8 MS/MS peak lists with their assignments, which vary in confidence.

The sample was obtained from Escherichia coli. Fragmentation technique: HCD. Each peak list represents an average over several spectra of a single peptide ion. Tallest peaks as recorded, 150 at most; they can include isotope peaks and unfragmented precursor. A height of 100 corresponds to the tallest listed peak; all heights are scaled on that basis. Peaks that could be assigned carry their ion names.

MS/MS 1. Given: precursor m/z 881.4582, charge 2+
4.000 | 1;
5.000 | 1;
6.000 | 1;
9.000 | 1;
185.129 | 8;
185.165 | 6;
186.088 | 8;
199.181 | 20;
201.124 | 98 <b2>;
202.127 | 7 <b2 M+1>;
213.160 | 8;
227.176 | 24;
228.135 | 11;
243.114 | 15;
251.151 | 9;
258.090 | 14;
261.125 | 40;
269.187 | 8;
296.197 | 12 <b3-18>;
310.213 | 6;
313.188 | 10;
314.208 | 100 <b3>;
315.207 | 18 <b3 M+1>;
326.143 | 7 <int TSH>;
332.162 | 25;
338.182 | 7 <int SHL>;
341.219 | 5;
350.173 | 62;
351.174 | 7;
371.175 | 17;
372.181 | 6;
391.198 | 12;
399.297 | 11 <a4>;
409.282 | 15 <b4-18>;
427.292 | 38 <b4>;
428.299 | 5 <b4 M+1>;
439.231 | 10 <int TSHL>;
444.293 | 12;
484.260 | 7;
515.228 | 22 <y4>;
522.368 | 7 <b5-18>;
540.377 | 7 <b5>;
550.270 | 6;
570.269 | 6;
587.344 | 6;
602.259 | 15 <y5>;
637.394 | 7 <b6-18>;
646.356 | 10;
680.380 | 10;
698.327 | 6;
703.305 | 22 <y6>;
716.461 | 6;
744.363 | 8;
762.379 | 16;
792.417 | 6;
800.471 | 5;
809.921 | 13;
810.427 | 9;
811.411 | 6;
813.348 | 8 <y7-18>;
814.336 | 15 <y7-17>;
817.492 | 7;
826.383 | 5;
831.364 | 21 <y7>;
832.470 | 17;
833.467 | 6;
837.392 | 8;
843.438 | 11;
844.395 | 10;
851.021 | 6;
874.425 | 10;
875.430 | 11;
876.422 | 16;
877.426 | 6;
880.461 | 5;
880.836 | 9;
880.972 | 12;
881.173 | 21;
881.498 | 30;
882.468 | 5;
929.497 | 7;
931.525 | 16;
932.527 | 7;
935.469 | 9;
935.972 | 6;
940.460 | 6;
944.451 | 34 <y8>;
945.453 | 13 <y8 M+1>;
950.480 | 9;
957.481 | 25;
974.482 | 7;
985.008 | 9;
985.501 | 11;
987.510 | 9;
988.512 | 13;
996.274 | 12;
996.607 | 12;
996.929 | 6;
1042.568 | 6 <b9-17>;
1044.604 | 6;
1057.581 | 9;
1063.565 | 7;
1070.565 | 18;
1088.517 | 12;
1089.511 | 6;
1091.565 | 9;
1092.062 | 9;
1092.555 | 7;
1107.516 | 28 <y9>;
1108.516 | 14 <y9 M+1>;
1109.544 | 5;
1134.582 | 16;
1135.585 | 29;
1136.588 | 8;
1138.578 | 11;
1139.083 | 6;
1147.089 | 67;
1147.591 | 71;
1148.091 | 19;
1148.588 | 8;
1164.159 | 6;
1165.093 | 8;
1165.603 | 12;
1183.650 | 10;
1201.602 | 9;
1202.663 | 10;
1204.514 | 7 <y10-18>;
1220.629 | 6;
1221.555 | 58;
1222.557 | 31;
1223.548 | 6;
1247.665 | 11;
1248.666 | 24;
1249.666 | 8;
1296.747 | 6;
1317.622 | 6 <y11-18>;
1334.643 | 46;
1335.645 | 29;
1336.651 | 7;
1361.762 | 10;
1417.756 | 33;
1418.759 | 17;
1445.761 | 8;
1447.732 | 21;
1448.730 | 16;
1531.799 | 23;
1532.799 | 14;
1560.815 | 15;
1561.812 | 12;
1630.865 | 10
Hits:
1. TVLLLN[Deamidated]YLQTSHLMD [very strong, 99%]
Stretches of unproven order: T1-V2, H12-D15

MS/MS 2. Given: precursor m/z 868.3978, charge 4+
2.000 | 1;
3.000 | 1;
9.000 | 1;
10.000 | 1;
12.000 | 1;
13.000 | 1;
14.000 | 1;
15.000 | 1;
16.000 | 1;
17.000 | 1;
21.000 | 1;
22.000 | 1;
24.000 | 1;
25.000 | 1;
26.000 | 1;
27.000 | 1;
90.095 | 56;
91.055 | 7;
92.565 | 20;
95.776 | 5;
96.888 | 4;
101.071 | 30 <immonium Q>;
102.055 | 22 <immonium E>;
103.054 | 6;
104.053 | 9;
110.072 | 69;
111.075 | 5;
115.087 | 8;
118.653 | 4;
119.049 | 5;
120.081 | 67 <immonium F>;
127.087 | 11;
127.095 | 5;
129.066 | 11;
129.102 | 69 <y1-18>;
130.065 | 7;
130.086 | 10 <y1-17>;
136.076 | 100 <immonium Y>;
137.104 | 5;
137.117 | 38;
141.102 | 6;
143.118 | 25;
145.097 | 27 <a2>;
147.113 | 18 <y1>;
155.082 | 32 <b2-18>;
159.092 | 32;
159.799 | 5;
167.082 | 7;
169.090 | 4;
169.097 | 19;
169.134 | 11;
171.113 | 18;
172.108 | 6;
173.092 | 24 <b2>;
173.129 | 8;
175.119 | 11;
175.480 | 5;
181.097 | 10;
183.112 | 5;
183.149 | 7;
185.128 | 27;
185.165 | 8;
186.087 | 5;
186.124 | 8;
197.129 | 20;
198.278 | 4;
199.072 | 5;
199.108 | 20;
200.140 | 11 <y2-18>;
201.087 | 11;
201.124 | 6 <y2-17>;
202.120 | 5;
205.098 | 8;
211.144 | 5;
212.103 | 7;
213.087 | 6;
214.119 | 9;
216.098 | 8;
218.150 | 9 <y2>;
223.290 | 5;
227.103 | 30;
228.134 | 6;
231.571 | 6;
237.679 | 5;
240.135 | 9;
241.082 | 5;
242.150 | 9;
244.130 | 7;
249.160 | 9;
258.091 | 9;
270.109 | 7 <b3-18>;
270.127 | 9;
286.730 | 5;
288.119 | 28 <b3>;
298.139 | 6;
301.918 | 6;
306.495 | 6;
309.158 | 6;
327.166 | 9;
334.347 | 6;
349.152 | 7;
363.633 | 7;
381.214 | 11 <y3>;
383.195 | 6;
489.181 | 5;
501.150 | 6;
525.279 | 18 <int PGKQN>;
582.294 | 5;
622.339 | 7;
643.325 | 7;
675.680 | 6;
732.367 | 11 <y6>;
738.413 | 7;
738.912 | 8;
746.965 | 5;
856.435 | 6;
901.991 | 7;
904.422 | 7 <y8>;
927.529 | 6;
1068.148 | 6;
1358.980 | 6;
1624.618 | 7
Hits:
1. TADAELCETGTPEQPGKQNLPGAEEGDGFFYAK [strong, 90%]
Stretches of unproven order: T1-A2, A4-E25, G26-D27, G28-F30

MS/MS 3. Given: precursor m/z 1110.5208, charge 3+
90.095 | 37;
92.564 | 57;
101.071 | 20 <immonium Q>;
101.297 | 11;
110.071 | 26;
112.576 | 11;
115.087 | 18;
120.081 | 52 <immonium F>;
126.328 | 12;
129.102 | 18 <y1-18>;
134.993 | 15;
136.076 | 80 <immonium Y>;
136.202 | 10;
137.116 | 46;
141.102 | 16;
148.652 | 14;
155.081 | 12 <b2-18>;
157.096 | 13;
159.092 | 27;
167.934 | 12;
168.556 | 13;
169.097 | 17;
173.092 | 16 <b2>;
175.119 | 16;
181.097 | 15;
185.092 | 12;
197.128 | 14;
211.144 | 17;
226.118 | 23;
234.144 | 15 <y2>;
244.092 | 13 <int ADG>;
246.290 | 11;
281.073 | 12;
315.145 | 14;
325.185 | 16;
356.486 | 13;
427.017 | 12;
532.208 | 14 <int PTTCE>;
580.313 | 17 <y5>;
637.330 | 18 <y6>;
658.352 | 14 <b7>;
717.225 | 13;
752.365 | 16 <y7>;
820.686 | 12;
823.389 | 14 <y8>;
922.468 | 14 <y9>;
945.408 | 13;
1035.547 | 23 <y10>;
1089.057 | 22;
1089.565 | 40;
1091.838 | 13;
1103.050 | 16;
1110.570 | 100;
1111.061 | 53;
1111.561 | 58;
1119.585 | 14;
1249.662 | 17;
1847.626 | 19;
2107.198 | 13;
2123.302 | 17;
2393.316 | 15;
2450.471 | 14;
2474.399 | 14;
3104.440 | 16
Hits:
1. TATAAELSQYGNPTTCEIDN[Deamidated]GGVIVADGFQASK [moderate, 75%]
2. TATAAELSQYGN[Deamidated]PTTCEIDNGGVIVADGFQASK [very weak, 15%]
Same sequence; the site is what is uncertain.

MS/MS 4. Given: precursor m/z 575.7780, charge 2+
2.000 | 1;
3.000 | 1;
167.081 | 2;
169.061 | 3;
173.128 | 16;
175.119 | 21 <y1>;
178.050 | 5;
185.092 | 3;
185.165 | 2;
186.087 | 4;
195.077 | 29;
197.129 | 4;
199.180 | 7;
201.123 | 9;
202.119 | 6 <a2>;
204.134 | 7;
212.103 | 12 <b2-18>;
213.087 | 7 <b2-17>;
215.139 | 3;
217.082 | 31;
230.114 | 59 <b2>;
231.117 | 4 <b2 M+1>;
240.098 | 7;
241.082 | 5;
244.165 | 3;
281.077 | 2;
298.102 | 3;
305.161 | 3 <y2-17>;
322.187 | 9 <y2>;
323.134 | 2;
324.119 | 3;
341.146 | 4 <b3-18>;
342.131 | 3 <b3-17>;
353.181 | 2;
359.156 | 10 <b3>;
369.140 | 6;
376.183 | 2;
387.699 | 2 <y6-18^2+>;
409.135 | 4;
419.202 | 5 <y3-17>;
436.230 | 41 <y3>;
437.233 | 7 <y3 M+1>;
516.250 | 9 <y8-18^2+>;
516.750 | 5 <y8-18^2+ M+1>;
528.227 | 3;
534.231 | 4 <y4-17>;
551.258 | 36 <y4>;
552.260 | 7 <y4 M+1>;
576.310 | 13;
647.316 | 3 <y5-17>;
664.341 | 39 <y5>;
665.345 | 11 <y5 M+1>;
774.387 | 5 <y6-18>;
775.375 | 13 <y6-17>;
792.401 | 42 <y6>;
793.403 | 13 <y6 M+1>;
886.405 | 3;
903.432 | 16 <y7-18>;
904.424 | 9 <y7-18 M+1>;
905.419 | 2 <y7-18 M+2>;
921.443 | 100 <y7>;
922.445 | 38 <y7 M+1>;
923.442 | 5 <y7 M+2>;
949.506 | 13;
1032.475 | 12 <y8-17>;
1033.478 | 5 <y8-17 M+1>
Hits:
1. TQEQLDNFR [very strong, 99%]
Stretches of unproven order: T1-Q2

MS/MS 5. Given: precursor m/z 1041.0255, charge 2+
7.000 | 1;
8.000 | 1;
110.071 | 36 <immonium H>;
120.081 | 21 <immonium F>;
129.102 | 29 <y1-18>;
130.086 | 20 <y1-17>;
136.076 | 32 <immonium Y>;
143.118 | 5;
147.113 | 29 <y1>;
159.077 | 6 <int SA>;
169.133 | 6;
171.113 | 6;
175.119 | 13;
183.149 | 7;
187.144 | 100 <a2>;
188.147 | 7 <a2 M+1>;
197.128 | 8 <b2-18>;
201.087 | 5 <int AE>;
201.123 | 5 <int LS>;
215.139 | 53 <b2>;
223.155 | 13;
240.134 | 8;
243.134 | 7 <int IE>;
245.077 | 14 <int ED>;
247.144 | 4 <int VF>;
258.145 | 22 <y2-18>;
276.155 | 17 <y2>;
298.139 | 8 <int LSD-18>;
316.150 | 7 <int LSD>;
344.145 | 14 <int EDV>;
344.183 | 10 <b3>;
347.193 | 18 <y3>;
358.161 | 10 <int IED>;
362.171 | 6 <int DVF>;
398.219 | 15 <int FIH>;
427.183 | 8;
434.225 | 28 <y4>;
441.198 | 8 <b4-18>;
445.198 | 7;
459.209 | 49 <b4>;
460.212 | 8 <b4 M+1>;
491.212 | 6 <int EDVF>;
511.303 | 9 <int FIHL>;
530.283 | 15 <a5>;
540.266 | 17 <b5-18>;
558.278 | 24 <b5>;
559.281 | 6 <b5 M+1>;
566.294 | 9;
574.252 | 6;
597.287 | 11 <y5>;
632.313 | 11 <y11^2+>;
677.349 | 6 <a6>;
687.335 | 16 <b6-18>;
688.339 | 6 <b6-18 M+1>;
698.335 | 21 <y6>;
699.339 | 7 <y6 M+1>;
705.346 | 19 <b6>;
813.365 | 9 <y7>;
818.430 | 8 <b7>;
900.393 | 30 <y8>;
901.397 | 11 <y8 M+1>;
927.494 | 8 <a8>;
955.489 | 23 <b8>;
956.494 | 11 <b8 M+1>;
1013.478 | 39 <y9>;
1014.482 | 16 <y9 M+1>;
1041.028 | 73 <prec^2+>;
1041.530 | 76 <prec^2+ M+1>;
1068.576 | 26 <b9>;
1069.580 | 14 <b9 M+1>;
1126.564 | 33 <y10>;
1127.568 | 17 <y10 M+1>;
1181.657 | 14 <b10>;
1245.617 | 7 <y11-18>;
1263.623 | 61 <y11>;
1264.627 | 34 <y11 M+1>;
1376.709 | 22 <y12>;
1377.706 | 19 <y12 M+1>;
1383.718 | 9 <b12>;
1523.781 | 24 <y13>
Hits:
1. TIEDVFIHLLSDTYSAEK [very strong, 99%]
Stretches of unproven order: T1-I2

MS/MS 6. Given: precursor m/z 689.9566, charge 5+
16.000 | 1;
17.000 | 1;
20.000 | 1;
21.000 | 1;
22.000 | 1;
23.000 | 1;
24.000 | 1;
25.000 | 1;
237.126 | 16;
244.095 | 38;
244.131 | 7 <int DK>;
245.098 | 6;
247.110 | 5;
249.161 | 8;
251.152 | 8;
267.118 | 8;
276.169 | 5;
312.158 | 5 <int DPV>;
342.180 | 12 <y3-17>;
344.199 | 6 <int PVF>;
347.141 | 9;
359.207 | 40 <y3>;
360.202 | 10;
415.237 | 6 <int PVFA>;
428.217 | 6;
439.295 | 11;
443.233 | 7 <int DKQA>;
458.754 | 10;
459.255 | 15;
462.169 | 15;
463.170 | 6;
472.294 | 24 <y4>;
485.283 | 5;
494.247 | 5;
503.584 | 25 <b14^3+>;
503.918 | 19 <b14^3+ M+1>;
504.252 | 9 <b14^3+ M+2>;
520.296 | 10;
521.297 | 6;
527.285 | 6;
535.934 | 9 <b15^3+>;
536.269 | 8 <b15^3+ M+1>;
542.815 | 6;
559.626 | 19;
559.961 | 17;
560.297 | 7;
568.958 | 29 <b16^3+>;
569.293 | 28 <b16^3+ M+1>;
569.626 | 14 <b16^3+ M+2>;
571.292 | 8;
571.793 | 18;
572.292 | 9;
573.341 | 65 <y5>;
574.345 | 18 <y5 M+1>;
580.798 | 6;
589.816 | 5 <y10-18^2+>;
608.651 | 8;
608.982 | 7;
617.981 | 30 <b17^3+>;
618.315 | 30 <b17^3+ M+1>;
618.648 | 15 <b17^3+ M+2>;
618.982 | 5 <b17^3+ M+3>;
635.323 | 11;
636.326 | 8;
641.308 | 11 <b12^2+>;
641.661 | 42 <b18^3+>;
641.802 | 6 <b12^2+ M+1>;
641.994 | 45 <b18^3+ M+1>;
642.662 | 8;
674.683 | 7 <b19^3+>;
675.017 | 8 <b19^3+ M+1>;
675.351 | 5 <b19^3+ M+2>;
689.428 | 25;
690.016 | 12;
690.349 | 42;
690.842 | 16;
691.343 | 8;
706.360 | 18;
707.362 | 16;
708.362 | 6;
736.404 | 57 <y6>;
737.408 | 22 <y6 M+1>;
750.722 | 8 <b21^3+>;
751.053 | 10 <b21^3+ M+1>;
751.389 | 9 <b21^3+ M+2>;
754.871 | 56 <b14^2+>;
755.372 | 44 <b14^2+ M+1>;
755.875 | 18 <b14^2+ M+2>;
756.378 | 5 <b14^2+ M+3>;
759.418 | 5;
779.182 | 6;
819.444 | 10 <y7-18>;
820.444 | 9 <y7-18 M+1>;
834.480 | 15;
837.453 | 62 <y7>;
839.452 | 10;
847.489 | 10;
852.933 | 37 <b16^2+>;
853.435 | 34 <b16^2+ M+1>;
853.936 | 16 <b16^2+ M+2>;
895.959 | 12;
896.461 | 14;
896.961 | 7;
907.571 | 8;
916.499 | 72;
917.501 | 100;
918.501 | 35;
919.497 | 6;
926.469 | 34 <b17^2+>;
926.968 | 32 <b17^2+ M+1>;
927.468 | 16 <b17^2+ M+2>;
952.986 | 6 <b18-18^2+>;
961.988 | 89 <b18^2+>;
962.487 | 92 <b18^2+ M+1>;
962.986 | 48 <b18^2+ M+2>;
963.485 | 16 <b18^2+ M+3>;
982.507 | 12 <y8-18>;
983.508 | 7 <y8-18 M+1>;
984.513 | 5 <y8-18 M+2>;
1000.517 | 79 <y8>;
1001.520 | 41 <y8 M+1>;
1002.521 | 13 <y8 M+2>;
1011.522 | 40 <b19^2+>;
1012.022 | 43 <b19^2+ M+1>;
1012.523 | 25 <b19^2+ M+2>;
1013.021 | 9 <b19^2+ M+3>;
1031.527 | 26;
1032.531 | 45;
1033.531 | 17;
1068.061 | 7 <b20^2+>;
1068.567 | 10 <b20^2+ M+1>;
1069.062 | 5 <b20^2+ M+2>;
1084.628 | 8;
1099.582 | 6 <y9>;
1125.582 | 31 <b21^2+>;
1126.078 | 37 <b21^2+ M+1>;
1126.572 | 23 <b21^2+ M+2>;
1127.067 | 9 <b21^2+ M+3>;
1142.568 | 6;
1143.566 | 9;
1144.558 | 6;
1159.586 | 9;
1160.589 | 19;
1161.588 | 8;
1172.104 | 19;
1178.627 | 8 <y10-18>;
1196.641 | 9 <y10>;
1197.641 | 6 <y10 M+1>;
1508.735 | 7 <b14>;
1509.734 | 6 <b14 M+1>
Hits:
1. TTGDKQAFHSAHVQPVFAVLDPVYTYTLPSR [very strong, 99%]
Stretches of unproven order: T1-H12, V13-Q14, P29-R31

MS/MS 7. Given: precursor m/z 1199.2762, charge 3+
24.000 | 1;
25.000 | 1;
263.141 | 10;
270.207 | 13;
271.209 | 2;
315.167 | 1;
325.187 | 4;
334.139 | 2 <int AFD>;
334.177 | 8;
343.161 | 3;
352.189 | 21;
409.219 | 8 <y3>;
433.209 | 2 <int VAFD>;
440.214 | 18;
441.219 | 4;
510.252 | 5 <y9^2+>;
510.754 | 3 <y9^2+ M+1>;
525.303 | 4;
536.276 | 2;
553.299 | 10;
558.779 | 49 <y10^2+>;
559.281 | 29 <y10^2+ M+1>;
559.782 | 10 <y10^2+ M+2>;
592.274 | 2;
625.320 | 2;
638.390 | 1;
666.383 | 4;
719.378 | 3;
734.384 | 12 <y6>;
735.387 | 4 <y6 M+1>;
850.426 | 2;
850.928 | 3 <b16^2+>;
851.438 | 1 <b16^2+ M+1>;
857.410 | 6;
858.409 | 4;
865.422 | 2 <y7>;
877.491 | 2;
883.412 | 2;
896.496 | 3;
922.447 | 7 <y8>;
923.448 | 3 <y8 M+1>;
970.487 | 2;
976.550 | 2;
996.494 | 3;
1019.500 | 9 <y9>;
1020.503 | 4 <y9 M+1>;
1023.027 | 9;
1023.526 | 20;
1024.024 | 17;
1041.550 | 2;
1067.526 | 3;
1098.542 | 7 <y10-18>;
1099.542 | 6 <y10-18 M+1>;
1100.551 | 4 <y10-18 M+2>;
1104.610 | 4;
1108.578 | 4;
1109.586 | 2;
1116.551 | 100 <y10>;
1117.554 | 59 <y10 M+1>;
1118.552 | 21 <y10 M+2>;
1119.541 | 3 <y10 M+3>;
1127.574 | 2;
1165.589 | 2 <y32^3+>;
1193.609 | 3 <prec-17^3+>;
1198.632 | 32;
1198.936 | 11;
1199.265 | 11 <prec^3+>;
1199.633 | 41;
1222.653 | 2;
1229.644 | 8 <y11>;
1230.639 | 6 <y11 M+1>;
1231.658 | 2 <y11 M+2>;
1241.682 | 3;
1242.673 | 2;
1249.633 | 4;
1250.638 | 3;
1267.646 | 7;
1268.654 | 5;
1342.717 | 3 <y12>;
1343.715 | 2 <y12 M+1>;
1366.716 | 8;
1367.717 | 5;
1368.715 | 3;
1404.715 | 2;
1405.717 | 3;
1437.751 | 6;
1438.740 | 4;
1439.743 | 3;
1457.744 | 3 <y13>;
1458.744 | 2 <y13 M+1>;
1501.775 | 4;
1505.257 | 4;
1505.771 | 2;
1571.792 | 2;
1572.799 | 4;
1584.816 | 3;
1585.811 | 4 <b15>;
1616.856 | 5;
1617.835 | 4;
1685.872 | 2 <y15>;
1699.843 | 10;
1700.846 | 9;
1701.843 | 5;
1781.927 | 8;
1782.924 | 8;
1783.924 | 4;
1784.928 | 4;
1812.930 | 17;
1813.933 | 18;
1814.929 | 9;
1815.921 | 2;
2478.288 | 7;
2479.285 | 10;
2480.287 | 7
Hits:
1. TTFN[Deamidated]QPGHLATVVAFDLPIN[Deamidated]DLIPPGMPLDSFR [strong, 90%]
Stretches of unproven order: T2-F15, L17-P18, I19-N20, P28-D30, S31-R33

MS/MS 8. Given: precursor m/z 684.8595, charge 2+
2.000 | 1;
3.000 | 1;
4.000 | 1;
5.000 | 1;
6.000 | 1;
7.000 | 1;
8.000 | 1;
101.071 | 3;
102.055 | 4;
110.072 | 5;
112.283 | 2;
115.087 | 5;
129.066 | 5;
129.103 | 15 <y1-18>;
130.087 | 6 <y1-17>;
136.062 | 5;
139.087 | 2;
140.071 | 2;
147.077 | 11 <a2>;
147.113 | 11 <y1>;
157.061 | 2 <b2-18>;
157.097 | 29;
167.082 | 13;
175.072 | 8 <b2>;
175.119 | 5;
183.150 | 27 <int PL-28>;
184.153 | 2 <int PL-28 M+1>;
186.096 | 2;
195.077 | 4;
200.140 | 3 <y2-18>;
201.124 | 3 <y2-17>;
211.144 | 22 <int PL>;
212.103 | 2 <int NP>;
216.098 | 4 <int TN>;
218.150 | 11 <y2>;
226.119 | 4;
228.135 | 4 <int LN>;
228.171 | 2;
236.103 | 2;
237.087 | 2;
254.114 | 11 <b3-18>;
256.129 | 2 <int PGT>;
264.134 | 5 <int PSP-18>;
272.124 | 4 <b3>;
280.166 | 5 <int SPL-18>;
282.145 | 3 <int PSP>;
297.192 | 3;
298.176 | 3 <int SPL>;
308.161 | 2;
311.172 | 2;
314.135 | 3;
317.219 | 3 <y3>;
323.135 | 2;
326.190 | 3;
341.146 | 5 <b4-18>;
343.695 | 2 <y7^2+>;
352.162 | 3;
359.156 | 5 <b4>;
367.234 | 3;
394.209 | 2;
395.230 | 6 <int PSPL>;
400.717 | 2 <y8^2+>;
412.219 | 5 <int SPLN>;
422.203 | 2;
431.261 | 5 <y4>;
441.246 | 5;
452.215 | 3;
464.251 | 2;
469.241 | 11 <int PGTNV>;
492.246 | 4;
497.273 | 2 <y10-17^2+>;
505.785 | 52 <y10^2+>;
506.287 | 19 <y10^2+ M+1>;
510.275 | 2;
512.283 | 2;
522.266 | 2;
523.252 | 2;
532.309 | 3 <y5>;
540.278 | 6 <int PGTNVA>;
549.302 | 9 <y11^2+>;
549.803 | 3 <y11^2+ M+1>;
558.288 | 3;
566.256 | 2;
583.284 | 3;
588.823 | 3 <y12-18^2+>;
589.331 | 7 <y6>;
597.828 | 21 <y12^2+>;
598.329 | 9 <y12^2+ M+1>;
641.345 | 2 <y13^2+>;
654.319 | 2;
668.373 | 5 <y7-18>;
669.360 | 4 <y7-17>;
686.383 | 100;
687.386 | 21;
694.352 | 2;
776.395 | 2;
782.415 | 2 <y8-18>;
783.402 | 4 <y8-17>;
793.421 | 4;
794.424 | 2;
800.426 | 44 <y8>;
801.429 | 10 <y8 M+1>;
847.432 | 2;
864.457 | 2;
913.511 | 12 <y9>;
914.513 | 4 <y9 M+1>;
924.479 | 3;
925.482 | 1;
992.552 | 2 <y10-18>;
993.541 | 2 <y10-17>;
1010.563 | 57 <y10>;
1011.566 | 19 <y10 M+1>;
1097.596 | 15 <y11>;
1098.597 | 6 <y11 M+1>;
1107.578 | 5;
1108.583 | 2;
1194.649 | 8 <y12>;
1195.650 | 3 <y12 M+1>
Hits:
1. SSPSPLNPGTNVAK [very strong, 99%]
Stretches of unproven order: none